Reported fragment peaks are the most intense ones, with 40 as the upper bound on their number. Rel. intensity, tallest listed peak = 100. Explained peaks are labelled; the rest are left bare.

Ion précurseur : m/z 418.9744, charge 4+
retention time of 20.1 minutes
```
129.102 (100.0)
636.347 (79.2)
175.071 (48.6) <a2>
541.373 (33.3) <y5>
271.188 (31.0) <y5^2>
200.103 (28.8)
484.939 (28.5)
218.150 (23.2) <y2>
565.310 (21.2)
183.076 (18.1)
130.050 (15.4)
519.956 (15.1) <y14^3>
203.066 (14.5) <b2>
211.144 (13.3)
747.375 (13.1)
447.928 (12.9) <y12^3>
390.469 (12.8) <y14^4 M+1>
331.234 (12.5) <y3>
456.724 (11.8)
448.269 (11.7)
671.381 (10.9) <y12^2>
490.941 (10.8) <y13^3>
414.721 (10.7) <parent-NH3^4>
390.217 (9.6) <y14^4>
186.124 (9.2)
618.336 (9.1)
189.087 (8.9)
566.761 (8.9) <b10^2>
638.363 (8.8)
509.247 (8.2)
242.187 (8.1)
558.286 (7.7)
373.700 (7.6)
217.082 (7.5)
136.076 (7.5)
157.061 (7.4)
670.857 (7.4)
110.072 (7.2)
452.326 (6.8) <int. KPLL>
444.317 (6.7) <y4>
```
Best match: DSEDKDKEGKPLLKA
Probability: 99%
Also possible: none
Mods: none; Elemental formula: C71H121N19O27; Calculated monoisotopic mass: 1671.8679 Da; Precursor error: +0.3 ppm; Bonds covered: 7 of 14; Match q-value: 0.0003; Source protein: Elongation factor 2 (EEF2, P13639); Taxon: Homo sapiens; Measured neutral mass: 1671.868 Da; Order taken from the database: D4-K10, K14-A15

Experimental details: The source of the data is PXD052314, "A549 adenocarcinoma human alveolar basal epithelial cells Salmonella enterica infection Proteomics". Species listed for the study: Escherichia coli and Homo sapiens. Recorded for this sample: strain: A549; material: cells. The workflow contained no protease digestion step. Peptides were fragmented with HCD and the spectra were recorded on Orbitrap Exploris 480.